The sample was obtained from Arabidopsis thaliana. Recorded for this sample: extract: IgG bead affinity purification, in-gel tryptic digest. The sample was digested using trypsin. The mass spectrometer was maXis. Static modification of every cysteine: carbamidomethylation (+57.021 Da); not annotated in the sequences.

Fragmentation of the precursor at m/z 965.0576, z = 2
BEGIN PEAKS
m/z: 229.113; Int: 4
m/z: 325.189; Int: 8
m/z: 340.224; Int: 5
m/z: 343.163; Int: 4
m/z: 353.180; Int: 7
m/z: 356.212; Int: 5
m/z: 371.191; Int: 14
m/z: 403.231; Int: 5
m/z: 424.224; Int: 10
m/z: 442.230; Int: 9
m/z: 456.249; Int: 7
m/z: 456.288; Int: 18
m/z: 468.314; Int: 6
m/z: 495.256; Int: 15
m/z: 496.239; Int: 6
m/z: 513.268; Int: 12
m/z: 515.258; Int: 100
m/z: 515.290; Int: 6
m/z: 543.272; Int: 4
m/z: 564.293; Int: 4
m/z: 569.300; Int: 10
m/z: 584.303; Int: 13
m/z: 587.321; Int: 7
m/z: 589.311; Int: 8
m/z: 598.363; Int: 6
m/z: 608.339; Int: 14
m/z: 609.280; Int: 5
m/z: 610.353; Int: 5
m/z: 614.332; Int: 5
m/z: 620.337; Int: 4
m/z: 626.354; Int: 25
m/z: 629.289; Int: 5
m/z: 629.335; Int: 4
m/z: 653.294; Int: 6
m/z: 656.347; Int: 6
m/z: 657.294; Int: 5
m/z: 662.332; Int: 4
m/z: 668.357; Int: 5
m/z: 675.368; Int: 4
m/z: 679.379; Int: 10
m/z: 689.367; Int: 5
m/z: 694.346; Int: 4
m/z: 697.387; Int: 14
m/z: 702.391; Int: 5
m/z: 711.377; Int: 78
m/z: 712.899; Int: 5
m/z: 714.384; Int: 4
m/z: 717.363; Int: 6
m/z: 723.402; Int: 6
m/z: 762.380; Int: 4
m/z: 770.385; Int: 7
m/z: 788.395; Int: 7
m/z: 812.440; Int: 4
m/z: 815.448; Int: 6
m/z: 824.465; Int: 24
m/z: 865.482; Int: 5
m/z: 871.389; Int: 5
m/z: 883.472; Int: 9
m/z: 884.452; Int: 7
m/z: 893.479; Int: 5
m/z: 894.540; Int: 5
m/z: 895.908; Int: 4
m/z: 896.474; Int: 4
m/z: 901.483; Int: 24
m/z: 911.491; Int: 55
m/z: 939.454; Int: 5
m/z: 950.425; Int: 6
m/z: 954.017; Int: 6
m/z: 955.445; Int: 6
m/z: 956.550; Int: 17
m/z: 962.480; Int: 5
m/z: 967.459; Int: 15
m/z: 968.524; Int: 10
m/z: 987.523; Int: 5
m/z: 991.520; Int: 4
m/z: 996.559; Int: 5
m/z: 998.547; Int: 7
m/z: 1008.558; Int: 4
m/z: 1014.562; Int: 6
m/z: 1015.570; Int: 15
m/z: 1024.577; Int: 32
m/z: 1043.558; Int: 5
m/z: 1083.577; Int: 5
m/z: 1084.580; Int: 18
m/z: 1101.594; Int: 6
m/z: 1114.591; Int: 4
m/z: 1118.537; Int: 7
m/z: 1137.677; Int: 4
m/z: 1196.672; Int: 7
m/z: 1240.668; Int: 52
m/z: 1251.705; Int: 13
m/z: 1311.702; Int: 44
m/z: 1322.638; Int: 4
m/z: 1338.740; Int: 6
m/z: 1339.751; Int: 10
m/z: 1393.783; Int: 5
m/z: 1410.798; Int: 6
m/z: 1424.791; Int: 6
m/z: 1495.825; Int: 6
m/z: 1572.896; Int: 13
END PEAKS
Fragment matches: 956.550 prec-NH3²⁺, 608.339 y(6), 1572.896 y(16), 569.300 b(5), 865.482 y(9), 668.357 b(6), 894.540 b(8)
Candidates, best first:
- EVKPDVLLGLSAVGGLFSK, 90%
Modifications: none
Elemental formula: C89H149N21O26
Precursor mass error: +1.2 ppm
Intensity explained: 6%
Bonds covered: 6 of 18
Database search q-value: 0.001
Protein match: NAD-dependent malic enzyme 1, mitochondrial (NAD-ME1, Q9SIU0)
Order taken from the database: E1-K3, P4-D5, G9-L10, S11-V13, G14-K19